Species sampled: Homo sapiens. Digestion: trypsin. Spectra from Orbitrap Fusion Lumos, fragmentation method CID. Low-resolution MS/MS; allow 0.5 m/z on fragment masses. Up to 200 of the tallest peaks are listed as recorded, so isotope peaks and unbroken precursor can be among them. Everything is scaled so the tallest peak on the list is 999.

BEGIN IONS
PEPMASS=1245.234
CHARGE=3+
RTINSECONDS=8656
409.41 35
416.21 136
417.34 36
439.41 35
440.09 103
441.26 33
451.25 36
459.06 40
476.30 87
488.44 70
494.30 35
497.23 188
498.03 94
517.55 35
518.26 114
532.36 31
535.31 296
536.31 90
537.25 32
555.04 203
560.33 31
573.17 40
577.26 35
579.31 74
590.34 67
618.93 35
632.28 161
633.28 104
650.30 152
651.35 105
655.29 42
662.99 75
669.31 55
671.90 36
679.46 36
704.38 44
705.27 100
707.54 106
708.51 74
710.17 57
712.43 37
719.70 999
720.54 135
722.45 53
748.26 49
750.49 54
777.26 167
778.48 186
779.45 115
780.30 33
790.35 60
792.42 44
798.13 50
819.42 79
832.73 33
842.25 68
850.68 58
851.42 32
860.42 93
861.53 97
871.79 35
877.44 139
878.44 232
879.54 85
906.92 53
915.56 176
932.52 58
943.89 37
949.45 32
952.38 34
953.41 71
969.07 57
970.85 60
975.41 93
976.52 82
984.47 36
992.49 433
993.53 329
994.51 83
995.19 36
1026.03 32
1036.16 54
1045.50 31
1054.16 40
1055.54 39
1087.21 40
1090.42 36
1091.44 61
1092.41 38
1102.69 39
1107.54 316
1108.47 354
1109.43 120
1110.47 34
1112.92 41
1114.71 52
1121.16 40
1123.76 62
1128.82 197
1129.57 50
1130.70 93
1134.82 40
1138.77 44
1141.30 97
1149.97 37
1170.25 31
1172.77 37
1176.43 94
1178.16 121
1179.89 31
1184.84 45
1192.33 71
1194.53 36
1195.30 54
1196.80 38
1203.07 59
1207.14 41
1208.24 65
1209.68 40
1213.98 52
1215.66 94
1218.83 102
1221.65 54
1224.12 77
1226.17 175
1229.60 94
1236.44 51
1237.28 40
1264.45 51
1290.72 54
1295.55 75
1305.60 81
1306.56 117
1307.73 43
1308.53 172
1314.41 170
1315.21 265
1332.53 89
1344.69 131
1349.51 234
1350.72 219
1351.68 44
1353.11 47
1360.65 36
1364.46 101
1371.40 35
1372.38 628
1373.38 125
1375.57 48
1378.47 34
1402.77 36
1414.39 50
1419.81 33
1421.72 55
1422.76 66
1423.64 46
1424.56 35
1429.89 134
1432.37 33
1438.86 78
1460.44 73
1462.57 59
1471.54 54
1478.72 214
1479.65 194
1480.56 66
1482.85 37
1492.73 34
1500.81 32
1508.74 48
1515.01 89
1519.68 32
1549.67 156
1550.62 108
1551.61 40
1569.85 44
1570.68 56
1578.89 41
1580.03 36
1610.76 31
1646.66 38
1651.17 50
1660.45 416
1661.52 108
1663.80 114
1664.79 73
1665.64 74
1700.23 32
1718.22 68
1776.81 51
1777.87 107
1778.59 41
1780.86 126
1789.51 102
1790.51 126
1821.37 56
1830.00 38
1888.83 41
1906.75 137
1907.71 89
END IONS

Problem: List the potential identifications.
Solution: (tmt)-ADYQAVDDEIEANLEEFDISEDDIDDGFRR, 99%

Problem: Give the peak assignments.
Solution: 535.31 is y4, 650.30 is y5, 878.44 is y7, 1108.47 is y9, 719.70 is y12++, 1128.82 is y19++, 1314.41 is y22++, 416.21 is b2, 579.31 is b3, 778.48 is b5, 877.44 is b6, 992.49 is b7, 1107.54 is b8, 1349.51 is b10, 1549.67 is b12, 1663.80 is b13, 1776.81 is b14, 518.26 is y4-NH3, 632.28 is y5-H2O, 1306.56 is y11-H2O, 497.23 is y8++ or b7++, 860.42 is b6-NH3 or y7-H2O, 975.41 is b7-NH3 or y8-H2O, 1478.72 is b11 or y25++, 417.34 is b2 isotope, 536.31 is y4 isotope, 779.45 is b5 isotope, 879.54 is y7 isotope, 1109.43 is y9 isotope, 1307.73 is y11-H2O isotope, 1550.62 is b12 isotope, 1664.79 is b13 isotope

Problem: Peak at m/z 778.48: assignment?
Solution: m/z 778.48 is due to b5, that is, the first 5 residues (ADYQA), charge 1+.

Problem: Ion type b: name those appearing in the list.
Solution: b2, b3, b5, b6, b7, b8, b10, b12, b13 and b14.

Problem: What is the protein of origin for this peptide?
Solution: Calpain-2 catalytic subunit (CAPN2, P17655), residues 507 to 536.